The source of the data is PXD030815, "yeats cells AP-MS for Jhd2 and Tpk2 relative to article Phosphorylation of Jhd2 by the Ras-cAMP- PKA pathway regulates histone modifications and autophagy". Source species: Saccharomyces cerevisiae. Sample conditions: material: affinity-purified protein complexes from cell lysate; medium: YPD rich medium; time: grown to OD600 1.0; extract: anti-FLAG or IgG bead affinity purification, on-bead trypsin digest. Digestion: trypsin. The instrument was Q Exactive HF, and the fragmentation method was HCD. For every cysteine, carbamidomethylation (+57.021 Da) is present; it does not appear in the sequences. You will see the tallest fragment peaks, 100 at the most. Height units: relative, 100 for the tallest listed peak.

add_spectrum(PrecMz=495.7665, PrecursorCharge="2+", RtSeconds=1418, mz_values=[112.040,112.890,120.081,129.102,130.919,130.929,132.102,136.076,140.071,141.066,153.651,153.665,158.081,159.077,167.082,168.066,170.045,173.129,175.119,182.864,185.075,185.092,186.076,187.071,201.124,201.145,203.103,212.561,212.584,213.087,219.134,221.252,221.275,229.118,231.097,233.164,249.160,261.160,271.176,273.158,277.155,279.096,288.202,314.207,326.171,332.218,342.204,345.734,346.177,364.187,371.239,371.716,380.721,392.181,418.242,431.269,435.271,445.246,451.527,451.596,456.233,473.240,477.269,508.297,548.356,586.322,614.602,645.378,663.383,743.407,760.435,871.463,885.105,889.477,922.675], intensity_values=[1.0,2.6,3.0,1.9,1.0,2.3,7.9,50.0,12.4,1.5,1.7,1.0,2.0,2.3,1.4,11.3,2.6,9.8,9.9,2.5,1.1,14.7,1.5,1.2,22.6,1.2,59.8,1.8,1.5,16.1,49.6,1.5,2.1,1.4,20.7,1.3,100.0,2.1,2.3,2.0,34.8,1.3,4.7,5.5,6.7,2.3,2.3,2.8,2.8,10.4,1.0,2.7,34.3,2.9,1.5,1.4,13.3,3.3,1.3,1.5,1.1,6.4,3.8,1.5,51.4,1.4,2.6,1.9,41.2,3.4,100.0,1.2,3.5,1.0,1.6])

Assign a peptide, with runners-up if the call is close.
TEPDLFIR (0.99)

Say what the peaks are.
imm. F at 120.081, y1 at 175.119, int(DL-CO) at 201.124, a2 at 203.103, b2-H2O at 213.087, int(DL) at 229.118, b2 at 231.097, int(LF-CO) at 233.164, int(LF) at 261.160, y2-NH3 at 271.176, y2 at 288.202, int(PDL) at 326.171, y6-H2O++ at 371.716, y6++ at 380.721, y3-NH3 at 418.242, y3 at 435.271, y7++ at 445.246, int(PDLF) at 473.240, y4 at 548.356, int(PDLFI) at 586.322, y5-H2O at 645.378, y5 at 663.383, y6-NH3 at 743.407, y6 at 760.435, y7-H2O at 871.463, y7 at 889.477

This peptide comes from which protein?
ATP-dependent molecular chaperone HSC82 (HSC82, P15108), residues 58 to 65; it is shared, with other genes numbering 1.

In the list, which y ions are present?
y1, y2, y3, y4, y5, y6 and y7.

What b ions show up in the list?
b2.

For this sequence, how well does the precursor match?
By calculation the m/z is 495.7664, which means an error of +0.3 ppm.